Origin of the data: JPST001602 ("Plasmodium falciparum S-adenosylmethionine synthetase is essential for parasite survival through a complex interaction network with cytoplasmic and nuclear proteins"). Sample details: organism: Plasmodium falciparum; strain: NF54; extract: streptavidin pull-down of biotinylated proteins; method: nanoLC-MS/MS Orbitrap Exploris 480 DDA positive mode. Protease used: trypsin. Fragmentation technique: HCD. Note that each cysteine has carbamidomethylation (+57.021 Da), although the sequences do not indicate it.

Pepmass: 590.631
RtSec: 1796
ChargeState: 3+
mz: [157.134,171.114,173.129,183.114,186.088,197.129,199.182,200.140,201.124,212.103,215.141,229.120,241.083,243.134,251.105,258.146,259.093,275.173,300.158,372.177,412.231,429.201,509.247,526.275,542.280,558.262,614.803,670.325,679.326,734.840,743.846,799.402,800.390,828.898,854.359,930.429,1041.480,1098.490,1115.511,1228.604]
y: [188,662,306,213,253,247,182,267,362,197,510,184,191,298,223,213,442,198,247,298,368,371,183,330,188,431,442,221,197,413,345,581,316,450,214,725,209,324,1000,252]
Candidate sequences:
#1 IGIEELGQMCLNHQK (confidence 0.99)
Mods: only the fixed ones; Chemical formula: C74H124N22O24S2; Share of listed intensity explained: 79%; Bonds covered: 11 of 14; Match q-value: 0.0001
Annotated peaks: {"171.114": "b2", "186.088": "int(GQ)", "215.141": "int(IE-CO)", "241.083": "int(EE-H2O)", "243.134": "int(IE)", "258.146": "y2-NH3", "259.093": "int(EE)", "275.173": "y2", "300.158": "int(GIE)", "372.177": "int(IEE)", "412.231": "y3", "429.201": "int(GIEE)", "509.247": "y4-NH3", "526.275": "y4", "542.280": "b5", "558.262": "y9++", "614.803": "y10++", "670.325": "y11-H2O++", "679.326": "y11++", "734.840": "y12-H2O++", "743.846": "y12++", "799.402": "y6", "800.390": "y13++", "828.898": "y14++", "930.429": "y7", "1098.490": "y9-NH3", "1115.511": "y9", "1228.604": "y10"}